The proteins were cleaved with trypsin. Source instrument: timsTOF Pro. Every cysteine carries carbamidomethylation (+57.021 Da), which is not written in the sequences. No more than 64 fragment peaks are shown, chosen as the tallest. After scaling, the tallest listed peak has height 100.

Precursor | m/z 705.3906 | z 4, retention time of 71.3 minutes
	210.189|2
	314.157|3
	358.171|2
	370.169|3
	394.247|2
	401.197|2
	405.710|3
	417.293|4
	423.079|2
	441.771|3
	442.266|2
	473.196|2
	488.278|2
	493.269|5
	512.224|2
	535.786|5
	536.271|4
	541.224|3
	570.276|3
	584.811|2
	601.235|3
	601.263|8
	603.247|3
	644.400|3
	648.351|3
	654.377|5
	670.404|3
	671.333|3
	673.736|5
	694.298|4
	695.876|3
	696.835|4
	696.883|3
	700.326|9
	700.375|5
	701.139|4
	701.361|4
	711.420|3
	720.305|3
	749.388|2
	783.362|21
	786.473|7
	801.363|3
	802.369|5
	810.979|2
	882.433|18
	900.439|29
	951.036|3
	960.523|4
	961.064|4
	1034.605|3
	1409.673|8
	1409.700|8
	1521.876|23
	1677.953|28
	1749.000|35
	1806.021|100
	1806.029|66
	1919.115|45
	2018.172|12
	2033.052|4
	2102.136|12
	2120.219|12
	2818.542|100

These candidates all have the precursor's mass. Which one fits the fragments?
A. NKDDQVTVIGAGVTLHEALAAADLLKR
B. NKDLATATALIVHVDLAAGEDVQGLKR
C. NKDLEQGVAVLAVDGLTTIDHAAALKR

It's A: NKDDQVTVIGAGVTLHEALAAADLLKR.

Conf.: 99%
Peaks accounted for: b3 = 358.171, b7++ = 401.197, b4 = 473.196, b10++ = 535.786, b5 = 601.263, y5 = 644.400, y12++ = 654.377, b6 = 700.326, precursor-NH3++++ = 701.139, b7-H2O = 783.362, y7 = 786.473, b7 = 801.363, y15++ = 810.979, b8-H2O = 882.433, b8 = 900.439, y19-H2O++ = 951.036, y14 = 1521.876, y16 = 1677.953, y17 = 1749.000, y18 = 1806.021, y19 = 1919.115, y20 = 2018.172, b20 = 2033.052, precursor = 2818.542